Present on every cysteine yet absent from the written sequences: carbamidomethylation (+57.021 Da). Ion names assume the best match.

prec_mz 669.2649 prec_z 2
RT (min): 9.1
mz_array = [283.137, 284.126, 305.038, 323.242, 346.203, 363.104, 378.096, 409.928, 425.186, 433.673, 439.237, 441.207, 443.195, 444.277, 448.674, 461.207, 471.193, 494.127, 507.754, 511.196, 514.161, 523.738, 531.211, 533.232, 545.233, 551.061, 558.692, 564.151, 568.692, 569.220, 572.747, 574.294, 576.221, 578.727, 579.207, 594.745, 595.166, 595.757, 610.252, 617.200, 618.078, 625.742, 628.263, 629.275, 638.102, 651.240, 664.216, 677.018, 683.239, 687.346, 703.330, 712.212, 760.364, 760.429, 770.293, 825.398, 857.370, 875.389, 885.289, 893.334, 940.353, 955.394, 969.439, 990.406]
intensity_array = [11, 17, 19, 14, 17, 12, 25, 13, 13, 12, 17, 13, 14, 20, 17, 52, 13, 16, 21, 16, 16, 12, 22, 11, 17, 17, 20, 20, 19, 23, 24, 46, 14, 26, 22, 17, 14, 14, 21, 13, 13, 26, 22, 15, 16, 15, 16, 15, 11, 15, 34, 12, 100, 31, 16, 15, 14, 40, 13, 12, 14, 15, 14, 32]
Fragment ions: 461.207 is y4 | 574.294 is y5 | 703.330 is y6 | 760.364 is y7 | 875.389 is y8 | 990.406 is y9 | 569.220 is y10++ | 443.195 is y4-H2O | 857.370 is y8-H2O | 378.096 is int. M(ox)DD
Sequence: EAM(ox)DDGEIDGNR
Estimated confidence: 99%
Modifications: oxidation on M3 | Formula: C50H80N16O25S | Precursor mass error: -3.6 ppm | Intensity explained: 30% | Cleavages seen: 7 of 11 | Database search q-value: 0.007 | Observed mass: 1336.515 Da

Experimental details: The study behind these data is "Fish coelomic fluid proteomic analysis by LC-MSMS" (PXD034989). Proteins were subjected to digestion with trypsin. Which instrument? timsTOF Pro.